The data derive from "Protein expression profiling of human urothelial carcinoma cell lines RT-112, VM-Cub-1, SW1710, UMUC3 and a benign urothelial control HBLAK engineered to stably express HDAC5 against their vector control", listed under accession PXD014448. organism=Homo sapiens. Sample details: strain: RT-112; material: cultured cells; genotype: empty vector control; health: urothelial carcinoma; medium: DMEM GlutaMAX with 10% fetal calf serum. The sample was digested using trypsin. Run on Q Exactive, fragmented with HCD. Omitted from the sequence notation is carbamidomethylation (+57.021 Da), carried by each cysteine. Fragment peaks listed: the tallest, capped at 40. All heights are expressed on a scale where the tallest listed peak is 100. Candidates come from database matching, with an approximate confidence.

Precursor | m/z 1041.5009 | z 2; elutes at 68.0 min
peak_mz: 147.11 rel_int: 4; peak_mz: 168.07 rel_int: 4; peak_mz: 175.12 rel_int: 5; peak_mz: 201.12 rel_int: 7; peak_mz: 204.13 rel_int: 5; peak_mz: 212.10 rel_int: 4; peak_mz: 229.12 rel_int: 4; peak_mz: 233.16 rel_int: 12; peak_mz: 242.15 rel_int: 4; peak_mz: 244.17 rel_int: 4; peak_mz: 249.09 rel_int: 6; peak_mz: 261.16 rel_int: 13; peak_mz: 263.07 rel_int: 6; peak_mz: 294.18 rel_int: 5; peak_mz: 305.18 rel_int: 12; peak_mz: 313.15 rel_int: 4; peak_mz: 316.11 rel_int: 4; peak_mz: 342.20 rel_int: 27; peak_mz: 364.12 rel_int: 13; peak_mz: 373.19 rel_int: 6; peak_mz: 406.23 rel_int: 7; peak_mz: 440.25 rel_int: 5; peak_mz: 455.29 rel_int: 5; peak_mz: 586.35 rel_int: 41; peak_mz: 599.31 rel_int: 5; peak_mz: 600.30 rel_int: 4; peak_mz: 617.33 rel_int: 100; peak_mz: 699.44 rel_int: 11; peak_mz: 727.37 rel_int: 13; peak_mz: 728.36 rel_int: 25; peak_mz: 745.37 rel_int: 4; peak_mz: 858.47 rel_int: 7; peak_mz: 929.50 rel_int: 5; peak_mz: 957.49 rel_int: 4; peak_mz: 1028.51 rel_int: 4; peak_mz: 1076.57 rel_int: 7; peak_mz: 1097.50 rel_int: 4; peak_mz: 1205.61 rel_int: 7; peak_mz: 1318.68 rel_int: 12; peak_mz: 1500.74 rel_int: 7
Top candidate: VTTM(+15.99)DAELEFAIQPNTTGK - strong, 90%
Modifications: oxidation on M4
Calculated monoisotopic mass: 2080.9987 Da
Cleavages seen: 12 of 18
Order not shown by the fragments: V1-T2, T3-E7, P14-N15
Marked peaks: 147.11: y1, 201.12: b2, 204.13: y2, 212.10: int. PN, 242.15: int. IQ, 249.09: int. TM(+15.99), 263.07: int. M(+15.99)D, 305.18: y3, 313.15: int. PNT, 316.11: int. DAE, 364.12: int. TM(+15.99)D, 406.23: y4, 599.31: y6-H2O, 600.30: y6-NH3, 617.33: y6, 727.37: y7-H2O, 728.36: y7-NH3, 745.37: y7, 858.47: y8, 929.50: y9, 1076.57: y10, 1205.61: y11, 1318.68: y12